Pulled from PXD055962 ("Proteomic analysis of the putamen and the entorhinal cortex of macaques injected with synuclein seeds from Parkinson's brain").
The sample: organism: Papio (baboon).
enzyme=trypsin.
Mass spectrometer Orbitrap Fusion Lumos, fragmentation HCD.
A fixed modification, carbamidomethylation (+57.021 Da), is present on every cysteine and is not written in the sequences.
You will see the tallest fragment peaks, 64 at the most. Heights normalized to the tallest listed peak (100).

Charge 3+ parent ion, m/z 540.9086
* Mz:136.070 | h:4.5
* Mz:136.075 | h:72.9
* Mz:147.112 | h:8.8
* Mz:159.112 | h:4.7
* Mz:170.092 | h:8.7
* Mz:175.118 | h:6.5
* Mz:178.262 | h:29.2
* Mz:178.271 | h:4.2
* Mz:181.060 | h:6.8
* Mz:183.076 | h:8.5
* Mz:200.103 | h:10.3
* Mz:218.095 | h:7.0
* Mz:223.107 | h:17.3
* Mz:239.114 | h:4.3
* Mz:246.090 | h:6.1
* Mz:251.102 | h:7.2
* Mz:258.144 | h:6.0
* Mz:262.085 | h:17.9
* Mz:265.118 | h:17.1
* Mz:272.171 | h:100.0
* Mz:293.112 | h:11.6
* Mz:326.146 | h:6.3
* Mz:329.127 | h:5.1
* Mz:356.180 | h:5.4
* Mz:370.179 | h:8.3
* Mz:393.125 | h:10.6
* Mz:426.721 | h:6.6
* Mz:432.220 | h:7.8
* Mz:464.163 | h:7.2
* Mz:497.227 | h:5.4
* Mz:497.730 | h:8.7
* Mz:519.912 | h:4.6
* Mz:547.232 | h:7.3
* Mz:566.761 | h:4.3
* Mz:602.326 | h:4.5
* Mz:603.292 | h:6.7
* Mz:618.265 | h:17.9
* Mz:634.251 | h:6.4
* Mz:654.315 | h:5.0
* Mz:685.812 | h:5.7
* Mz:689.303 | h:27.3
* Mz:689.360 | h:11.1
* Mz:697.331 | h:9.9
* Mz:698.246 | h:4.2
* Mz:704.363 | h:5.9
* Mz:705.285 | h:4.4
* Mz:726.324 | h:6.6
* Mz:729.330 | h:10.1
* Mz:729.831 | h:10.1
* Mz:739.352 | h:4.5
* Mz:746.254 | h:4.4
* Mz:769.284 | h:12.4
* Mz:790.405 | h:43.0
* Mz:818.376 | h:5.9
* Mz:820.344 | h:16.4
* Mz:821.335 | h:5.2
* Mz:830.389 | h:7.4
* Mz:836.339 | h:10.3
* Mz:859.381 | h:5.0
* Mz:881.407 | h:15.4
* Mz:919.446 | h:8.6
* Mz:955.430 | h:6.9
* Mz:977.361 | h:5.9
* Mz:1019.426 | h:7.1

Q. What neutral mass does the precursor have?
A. 1619.704 Da, where the mass equals 3 times (m/z − 1.00728).

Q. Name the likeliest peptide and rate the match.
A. YSTHLHLAEDCM(ox)K
Posterior probability: 99%
Next best: n/a

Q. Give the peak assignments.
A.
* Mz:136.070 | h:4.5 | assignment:?
* Mz:136.075 | h:72.9 | assignment:imm Y
* Mz:147.112 | h:8.8 | assignment:y1
* Mz:159.112 | h:4.7 | assignment:?
* Mz:170.092 | h:8.7 | assignment:?
* Mz:175.118 | h:6.5 | assignment:?
* Mz:178.262 | h:29.2 | assignment:?
* Mz:178.271 | h:4.2 | assignment:?
* Mz:181.060 | h:6.8 | assignment:?
* Mz:183.076 | h:8.5 | assignment:?
* Mz:200.103 | h:10.3 | assignment:?
* Mz:218.095 | h:7.0 | assignment:?
* Mz:223.107 | h:17.3 | assignment:a2
* Mz:239.114 | h:4.3 | assignment:?
* Mz:246.090 | h:6.1 | assignment:?
* Mz:251.102 | h:7.2 | assignment:b2
* Mz:258.144 | h:6.0 | assignment:?
* Mz:262.085 | h:17.9 | assignment:?
* Mz:265.118 | h:17.1 | assignment:?
* Mz:272.171 | h:100.0 | assignment:?
* Mz:293.112 | h:11.6 | assignment:?
* Mz:326.146 | h:6.3 | assignment:int(STH)
* Mz:329.127 | h:5.1 | assignment:?
* Mz:356.180 | h:5.4 | assignment:?
* Mz:370.179 | h:8.3 | assignment:b6++
* Mz:393.125 | h:10.6 | assignment:?
* Mz:426.721 | h:6.6 | assignment:b7++
* Mz:432.220 | h:7.8 | assignment:?
* Mz:464.163 | h:7.2 | assignment:?
* Mz:497.227 | h:5.4 | assignment:?
* Mz:497.730 | h:8.7 | assignment:?
* Mz:519.912 | h:4.6 | assignment:?
* Mz:547.232 | h:7.3 | assignment:?
* Mz:566.761 | h:4.3 | assignment:y9++
* Mz:602.326 | h:4.5 | assignment:?
* Mz:603.292 | h:6.7 | assignment:?
* Mz:618.265 | h:17.9 | assignment:?
* Mz:634.251 | h:6.4 | assignment:y5-CH4SO
* Mz:654.315 | h:5.0 | assignment:?
* Mz:685.812 | h:5.7 | assignment:y11++
* Mz:689.303 | h:27.3 | assignment:?
* Mz:689.360 | h:11.1 | assignment:?
* Mz:697.331 | h:9.9 | assignment:y12-CH4SO++
* Mz:698.246 | h:4.2 | assignment:y5
* Mz:704.363 | h:5.9 | assignment:?
* Mz:705.285 | h:4.4 | assignment:y6-CH4SO
* Mz:726.324 | h:6.6 | assignment:?
* Mz:729.330 | h:10.1 | assignment:y12++
* Mz:729.831 | h:10.1 | assignment:y12++ iso1
* Mz:739.352 | h:4.5 | assignment:b6
* Mz:746.254 | h:4.4 | assignment:?
* Mz:769.284 | h:12.4 | assignment:y6
* Mz:790.405 | h:43.0 | assignment:?
* Mz:818.376 | h:5.9 | assignment:?
* Mz:820.344 | h:16.4 | assignment:?
* Mz:821.335 | h:5.2 | assignment:?
* Mz:830.389 | h:7.4 | assignment:?
* Mz:836.339 | h:10.3 | assignment:?
* Mz:859.381 | h:5.0 | assignment:?
* Mz:881.407 | h:15.4 | assignment:?
* Mz:919.446 | h:8.6 | assignment:?
* Mz:955.430 | h:6.9 | assignment:y8-CH4SO
* Mz:977.361 | h:5.9 | assignment:?
* Mz:1019.426 | h:7.1 | assignment:y8
Looks chimeric with: NM(ox)MAACDPR/2 at m/z 541.21, with 175.12 (y1), 262.09 (b2), 272.17 (y2), 393.13 (b3), 464.16 (b4), 547.23 (y4), 618.27 (y5), 689.30 (y6), 820.34 (y7)